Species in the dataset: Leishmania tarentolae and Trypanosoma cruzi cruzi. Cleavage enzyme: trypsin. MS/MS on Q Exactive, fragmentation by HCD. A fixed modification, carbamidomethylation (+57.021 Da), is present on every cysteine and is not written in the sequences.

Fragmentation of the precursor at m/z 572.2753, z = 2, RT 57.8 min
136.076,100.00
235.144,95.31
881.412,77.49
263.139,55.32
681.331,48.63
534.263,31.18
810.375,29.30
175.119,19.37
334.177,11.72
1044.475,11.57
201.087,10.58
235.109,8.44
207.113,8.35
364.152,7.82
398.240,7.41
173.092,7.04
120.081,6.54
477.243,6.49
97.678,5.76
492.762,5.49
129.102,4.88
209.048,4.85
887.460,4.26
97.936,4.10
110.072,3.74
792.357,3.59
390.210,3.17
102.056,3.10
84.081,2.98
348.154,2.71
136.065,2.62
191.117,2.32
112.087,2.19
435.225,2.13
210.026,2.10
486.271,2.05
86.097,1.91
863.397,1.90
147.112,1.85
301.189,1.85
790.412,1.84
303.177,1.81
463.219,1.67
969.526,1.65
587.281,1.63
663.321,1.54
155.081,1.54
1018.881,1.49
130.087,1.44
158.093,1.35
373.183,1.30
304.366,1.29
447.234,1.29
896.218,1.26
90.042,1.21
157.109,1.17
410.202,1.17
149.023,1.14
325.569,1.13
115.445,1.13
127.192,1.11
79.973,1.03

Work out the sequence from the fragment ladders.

The 2+ precursor at m/z 572.2753 corresponds to a neutral mass of 1142.536 Da.

The y series goes from the C-terminus, and its starting value is water plus a proton (19.018):
y1 175.119: +156.101 = R
y2 303.177: +128.058 = Q
y3 390.210: +87.033 = S
y4 477.243: +87.033 = S
y5 534.263: +57.020 = G
y6 681.331: +147.068 = F
y7 810.375: +129.044 = E
y8 881.412: +71.037 = A
y9 1044.475: +163.063 = Y
Beyond the last y ion, up to the whole peptide (MH+): 99.07 = V

b series, N-terminal end first, starting from the mass of a proton (1.007):
b2 263.139: +262.132 = maybe V + Y; order not shown
b3 334.177: +71.038 = A
b4 463.219: +129.042 = E

Sequence matched: VYAEFGSSQR (theoretical mass 1142.536 Da).

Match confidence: confident, 99%
Fragment ions:
102.056	immonium E
112.087	immonium R-17
120.081	immonium F
136.076	immonium Y
157.109	y_1-18
158.093	y_1-17
173.092	AE-28 internal
175.119	y_1
201.087	AE internal
207.113	YA-28 internal
235.109	YA internal
235.144	a_2
263.139	b_2
303.177	y_2
334.177	b_3
348.154	AEF internal
364.152	YAE internal
373.183	y_3-17
390.210	y_3
435.225	a_4
463.219	b_4
477.243	y_4
534.263	y_5
663.321	y_6-18
681.331	y_6
792.357	y_7-18
810.375	y_7
863.397	y_8-18
881.412	y_8
1044.475	y_9